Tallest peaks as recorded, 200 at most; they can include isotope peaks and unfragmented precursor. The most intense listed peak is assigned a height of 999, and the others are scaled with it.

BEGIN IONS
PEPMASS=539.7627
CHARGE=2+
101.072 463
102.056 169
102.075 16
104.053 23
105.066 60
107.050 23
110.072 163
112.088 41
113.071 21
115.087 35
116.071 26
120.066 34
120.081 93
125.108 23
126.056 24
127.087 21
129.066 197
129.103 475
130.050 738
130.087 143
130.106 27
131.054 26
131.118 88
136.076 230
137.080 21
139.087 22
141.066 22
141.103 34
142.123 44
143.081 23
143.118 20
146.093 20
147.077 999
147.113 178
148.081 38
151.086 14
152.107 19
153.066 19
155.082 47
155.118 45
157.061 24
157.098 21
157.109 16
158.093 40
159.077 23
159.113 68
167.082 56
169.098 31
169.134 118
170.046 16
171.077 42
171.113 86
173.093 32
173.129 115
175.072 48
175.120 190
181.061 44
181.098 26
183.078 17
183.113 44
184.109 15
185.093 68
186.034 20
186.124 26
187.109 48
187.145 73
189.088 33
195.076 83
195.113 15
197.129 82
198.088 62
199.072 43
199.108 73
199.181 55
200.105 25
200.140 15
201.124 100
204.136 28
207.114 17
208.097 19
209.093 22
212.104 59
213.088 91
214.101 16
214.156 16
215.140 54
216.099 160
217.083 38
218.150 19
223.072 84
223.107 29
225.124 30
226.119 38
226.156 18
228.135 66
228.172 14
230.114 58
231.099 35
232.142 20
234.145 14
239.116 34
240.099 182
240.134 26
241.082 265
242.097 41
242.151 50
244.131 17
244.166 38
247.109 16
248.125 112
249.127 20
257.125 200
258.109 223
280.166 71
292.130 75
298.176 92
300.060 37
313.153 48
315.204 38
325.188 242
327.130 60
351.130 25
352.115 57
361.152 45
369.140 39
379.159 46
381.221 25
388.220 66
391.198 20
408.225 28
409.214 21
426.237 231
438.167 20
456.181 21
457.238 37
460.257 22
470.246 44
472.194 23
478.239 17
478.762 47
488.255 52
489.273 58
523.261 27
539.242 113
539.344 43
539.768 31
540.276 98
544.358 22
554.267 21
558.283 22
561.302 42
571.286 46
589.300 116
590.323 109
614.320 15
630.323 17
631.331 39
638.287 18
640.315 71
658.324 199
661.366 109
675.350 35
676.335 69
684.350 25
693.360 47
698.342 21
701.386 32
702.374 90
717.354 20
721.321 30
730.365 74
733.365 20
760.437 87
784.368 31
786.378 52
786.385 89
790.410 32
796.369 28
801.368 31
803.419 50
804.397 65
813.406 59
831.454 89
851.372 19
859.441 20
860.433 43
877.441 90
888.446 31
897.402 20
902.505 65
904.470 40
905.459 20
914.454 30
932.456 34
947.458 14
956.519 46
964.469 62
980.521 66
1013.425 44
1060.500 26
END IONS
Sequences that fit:
1. TPVQYSQQQ - 99%
Molecular formula: C46H71N13O17; Monoisotopic mass: 1077.5091 Da; Error: +1.6 ppm; Matched intensity: 35%; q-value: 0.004; Organism: Homo sapiens; Measured neutral mass: 1077.511 Da; Specificity: one end was not made by the enzyme; Order taken from the database: T1-P2
Ions assigned:
101.072,immonium Q
102.075,immonium Q 13C
129.066,y1-H2O
130.050,y1-NH3
131.054,y1-NH3 13C
136.076,immonium Y
137.080,immonium Y 13C
147.077,y1
148.081,y1 13C
171.113,a2
181.098,b2-H2O
199.108,b2
257.125,y2-H2O
258.109,y2-NH3
280.166,b3-H2O
298.176,b3
325.188,int(PVQ)
391.198,int(VQY)
408.225,b4-H2O
409.214,b4-NH3
426.237,b4
488.255,int(PVQY)
561.302,a5
571.286,b5-H2O
589.300,b5
658.324,b6-H2O
676.335,b6
786.378,b7-H2O
804.397,b7
932.456,b8

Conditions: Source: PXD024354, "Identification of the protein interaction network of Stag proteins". Species: Homo sapiens. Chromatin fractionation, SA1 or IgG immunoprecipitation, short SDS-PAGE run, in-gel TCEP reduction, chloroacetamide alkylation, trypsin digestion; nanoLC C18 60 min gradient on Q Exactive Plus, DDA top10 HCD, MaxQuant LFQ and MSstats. Protease: trypsin. These are deconvoluted peaks, so an ion of higher charge, the precursor included, can appear at its 1+ m/z.